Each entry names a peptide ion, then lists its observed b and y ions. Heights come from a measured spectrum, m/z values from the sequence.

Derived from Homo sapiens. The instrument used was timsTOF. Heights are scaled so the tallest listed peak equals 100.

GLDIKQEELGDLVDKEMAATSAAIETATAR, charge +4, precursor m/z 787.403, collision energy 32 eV
347.204|52 <y3>; 416.730|34 <y8++>; 418.241|34 <y4>; 457.235|51 <b8++>; 495.764|76 <y10++>;
519.289|100 <y5>; 599.801|77 <b11++>; 648.331|50 <y6>; 656.343|47 <b12++>; 682.846|70 <y14++>;
761.415|55 <y7>; 784.420|29 <b7>; 811.414|28 <y16++>; 827.438|33 <b15++>; 832.452|69 <y8>;
891.960|20 <b16++>; 903.489|28 <y9>; 913.463|36 <b8>; 918.462|59 <y18++>; 957.480|43 <b17++>;
990.521|44 <y10>; 992.998|52 <b18++>; 1028.517|61 <b19++>; 1079.041|63 <b20++>; 1122.557|59 <b21++>;
1158.075|32 <b22++>; 1162.606|48 <y12>; 1193.594|63 <b23++>; 1250.136|32 <b24++>; 1525.774|32 <b14>

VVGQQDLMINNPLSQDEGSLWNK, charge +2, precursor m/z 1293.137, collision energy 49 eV
560.319|100 <y4>; 704.373|56 <y6>; 740.394|100 <b7>; 871.434|92 <b8>; 1076.501|82 <y9>;
1098.561|55 <b10>; 1163.533|68 <y10>; 1373.670|49 <y12>; 1601.755|65 <y14>

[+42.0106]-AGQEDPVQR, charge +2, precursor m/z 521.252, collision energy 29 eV
299.135|10 <b3>; 303.178|9 <y2>; 402.246|13 <y3>; 499.299|100 <y4>; 543.205|14 <b5>;
614.326|36 <y5>; 640.257|14 <b6>; 739.326|5 <b7>; 743.368|42 <y6>; 867.384|12 <b8>;
871.427|16 <y7>; 928.448|9 <y8>

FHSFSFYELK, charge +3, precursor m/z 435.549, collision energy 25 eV
260.197|12 <y2>; 285.135|53 <b2>; 552.303|100 <y4>; 606.267|21 <b5>; 699.371|39 <y5>

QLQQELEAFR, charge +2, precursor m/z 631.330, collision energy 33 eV
322.187|38 <y2>; 370.208|61 <b3>; 393.224|33 <y3>; 498.267|44 <b4>; 522.267|96 <y4>;
635.351|72 <y5>; 764.394|27 <y6>; 869.436|22 <b7>; 892.452|53 <y7>; 1020.511|100 <y8>;
1133.595|41 <y9>